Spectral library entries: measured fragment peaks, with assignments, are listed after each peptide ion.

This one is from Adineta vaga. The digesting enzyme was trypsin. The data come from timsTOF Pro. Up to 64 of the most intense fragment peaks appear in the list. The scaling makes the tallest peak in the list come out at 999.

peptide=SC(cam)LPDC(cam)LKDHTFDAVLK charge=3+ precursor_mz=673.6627
220.074(16) [a2]
248.071(82) [b2]
260.196(16) [y2]
260.203(17)
270.145(22)
359.266(13) [y3]
361.159(20) [b3]
430.302(44) [y4]
545.335(22) [y5]
583.346(13)
593.339(16)
614.255(16)
615.271(14)
642.280(24)
650.763(13)
670.315(17)
670.363(15)
692.393(21) [y6]
726.382(21)
729.320(47) [b12-17^2+]
766.368(13)
781.390(22) [y13^2+]
793.451(29) [y7]
829.876(13)
866.387(23)
930.501(32) [y8]
932.514(16)
957.400(21)
1045.534(37) [y9]
1229.543(14)
1230.459(18)
1285.714(13)
1300.569(68)
1310.597(13)
1329.534(21)
1347.550(57)
1348.727(27)
1352.621(14)
1399.626(81)
1413.660(18)
1446.739(96) [y12]
1484.718(28)
1487.661(12)
1512.723(90)
1562.777(43)
1566.812(23)
1590.669(15)
1640.805(73) [y14-18]
1658.825(999) [y14]
1660.698(12) [b14]
1663.834(36)
1731.778(22)
1771.906(235) [y15]
1771.911(47)
1999.983(26)
2018.971(138) [parent]
2020.826(62)
2283.139(51)
2492.501(12)
2514.080(17)
2694.437(72)
3316.526(22)
3321.381(15)
5000.000(72)
Assignment confidence: 0.99

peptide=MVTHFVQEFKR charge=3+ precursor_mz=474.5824
239.110(38)
255.109(36)
285.136(113) [internal-HF]
303.215(91) [y2]
338.182(45) [internal-VTH]
358.525(44)
364.198(73) [y8^3+]
384.198(38)
386.183(218) [internal-THF]
403.943(40)
414.185(40)
430.902(39) [y10^3+]
441.229(71) [a4]
450.283(231) [y3]
459.267(35)
469.228(106) [b4]
470.524(47)
476.221(48)
477.268(36) [y7^2+]
477.769(82)
478.279(82)
485.250(88) [internal-VTHF]
518.280(66)
544.292(42)
544.324(37)
545.795(448) [y8^2+]
545.809(71)
557.289(44)
562.310(40)
565.263(40)
565.791(41)
579.326(246) [y4]
584.312(79)
601.814(62)
616.288(245) [b5]
619.822(50)
633.324(36)
637.340(65) [y10-17^2+]
645.854(298) [y10^2+]
650.842(64)
662.806(77)
683.607(38)
689.381(52) [y5-18]
690.359(108) [y5-17]
694.350(35)
707.385(604) [y5]
712.379(80)
715.352(92) [b6]
716.371(63)
771.416(77)
788.433(102) [y6-18]
806.454(561) [y6]
809.454(40)
843.424(62) [b7]
844.408(46)
936.477(49)
953.519(824) [y7]
957.515(42)
972.456(38) [b8]
1090.562(42)
1090.581(679) [y8]
1158.642(145)
1174.609(213) [y9-17]
1191.627(999) [y9]
Assignment confidence: 0.99

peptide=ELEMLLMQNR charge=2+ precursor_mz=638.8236
215.139(65) [a2]
217.140(13)
225.125(21) [b2-18]
233.096(18) [internal-EM-28]
243.133(44) [b2]
261.090(15) [internal-EM]
289.161(31) [y2]
326.172(26)
354.166(238) [b3-18]
358.212(26)
372.178(174) [b3]
374.176(55) [internal-LEM]
382.181(20)
391.198(33)
400.197(28) [y3-17]
401.192(21)
409.210(53)
417.222(134) [y3]
440.244(23)
457.207(16)
467.195(16)
469.248(20)
471.246(12)
475.224(24) [a4]
485.209(117) [b4-18]
485.261(14)
487.213(14)
487.262(39) [internal-LEML]
503.219(80) [b4]
531.235(58) [y4-17]
540.304(15)
548.261(648) [y4]
551.276(18)
571.277(16)
574.272(13)
579.285(18)
588.304(33) [a5]
598.289(42) [b5-18]
598.345(14)
600.295(15)
616.301(89) [b5]
626.291(13)
644.319(90) [y5-17]
660.416(13)
661.345(999) [y5]
701.388(26)
711.374(37) [b6-18]
757.400(27) [y6-17]
768.500(13)
769.394(18)
773.506(14)
774.429(720) [y6]
868.464(18)
888.445(41) [y7-17]
905.470(424) [y7]
1016.499(55) [y8-18]
1034.513(445) [y8]
1147.602(24) [y9]
1198.636(23)
1228.649(17)
1258.727(26)
1277.748(50)
3830.041(19)
5000.000(66)
Assignment confidence: 0.99